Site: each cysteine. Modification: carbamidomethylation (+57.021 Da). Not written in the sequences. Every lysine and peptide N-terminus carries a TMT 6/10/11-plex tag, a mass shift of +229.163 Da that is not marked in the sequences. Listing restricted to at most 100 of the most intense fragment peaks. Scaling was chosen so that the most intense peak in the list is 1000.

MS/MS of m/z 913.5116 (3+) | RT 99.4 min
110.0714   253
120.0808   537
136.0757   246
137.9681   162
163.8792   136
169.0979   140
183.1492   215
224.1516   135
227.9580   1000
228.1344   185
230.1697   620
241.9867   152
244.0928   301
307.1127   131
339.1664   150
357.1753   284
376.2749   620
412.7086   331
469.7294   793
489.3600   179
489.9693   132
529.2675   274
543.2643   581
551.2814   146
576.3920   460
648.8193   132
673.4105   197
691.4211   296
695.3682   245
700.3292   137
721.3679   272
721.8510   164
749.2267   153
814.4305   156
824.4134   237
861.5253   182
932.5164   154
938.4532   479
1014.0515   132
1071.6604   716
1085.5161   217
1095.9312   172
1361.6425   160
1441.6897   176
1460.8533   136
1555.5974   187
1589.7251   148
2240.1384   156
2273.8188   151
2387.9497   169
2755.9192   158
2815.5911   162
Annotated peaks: [(376.2749, "y1"), (489.3600, "y2"), (576.3920, "y3"), (691.4211, "y4"), (861.5253, "y6"), (1071.6604, "y8"), (695.3682, "b4"), (824.4134, "b5"), (412.7086, "b5²⁺"), (938.4532, "b6"), (469.7294, "b6²⁺"), (1085.5161, "b7"), (543.2643, "b7²⁺"), (1441.6897, "b10"), (673.4105, "y4-H2O"), (228.1344, "int(LN)"), (244.0928, "int(EN)"), (339.1664, "int(LNE-H2O)"), (357.1753, "int(LNE)"), (110.0714, "H immonium"), (120.0808, "F immonium"), (230.1697, "tag ion")]
Peptide candidates:
1. HVNDENFLNELLPLGLDSLK [0.99]
Modifications: only the fixed ones; Chemical formula: C118[13C]8H202N28[15N]2O37; Calculated mass: 2737.5056 Da; Share of listed intensity explained: 58%; Backbone bonds with an ion: 11 of 19; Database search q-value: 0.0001; Protein's organism: Drosophila melanogaster; Neutral mass: 2737.513 Da; Order not shown by the fragments: H1-D4, L8-E10, P13-L14, G15-L16

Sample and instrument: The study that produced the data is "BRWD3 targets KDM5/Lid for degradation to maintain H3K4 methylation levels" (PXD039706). The sample under study is from Drosophila melanogaster. The protease here was trypsin. The measurements used Orbitrap Fusion as the mass spectrometer and HCD for fragmentation.